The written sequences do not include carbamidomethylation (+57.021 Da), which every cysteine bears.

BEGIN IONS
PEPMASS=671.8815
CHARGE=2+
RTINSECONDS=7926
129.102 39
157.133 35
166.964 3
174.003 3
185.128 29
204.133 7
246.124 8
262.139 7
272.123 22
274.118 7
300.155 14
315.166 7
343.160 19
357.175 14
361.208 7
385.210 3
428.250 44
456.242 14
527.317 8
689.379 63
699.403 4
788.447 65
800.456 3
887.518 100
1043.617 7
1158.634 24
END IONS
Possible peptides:
1) LADGVVVGSALVDK (confident)
Modified residues: none; Formula: C59H103N15O20; Calculated mass: 1341.7504 Da; Precursor mass error: -1.4 ppm; Backbone bonds with an ion: 8 of 13; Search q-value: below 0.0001; Protein match: Tryptophan synthase alpha chain (trpA, Q88RP7); Position in protein: 226-239; Order not shown by the fragments: L1-A2, G8-L11, D13-K14
Annotation:
| m/z | ion |
|---|---|
| 887.52 | y(9) |
| 788.45 | y(8) |
| 689.38 | y(7) |
| 428.25 | a(5) |
| 129.10 | y(1)-H2O |
| 157.13 | a(2) |
| 185.13 | b(2) |
| 1158.63 | y(12) |
| 272.12 | int. DGV |
| 343.16 | int. ADGV |
| 456.24 | b(5) |
| 357.18 | b(4) |
| 300.16 | b(3) |
| 527.32 | y(5)-H2O |
| 361.21 | y(3) |
| 262.14 | y(2) |
| 315.17 | int. VGSA |
| 1043.62 | y(11) |

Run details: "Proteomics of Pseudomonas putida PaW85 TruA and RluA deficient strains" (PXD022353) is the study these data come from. Material from Pseudomonas putida KT2440 was analysed. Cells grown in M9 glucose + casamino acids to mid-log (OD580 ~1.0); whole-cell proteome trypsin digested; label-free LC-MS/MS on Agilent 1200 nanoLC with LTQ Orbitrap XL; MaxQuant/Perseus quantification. Sample details: strain: PaW85 (KT2440 isogenic); material: whole cells; genotype: truA deletion; medium: M9 glucose + casamino acids; time: mid-log phase. Enzyme used for proteolysis: trypsin. The instrument used was LTQ Orbitrap XL.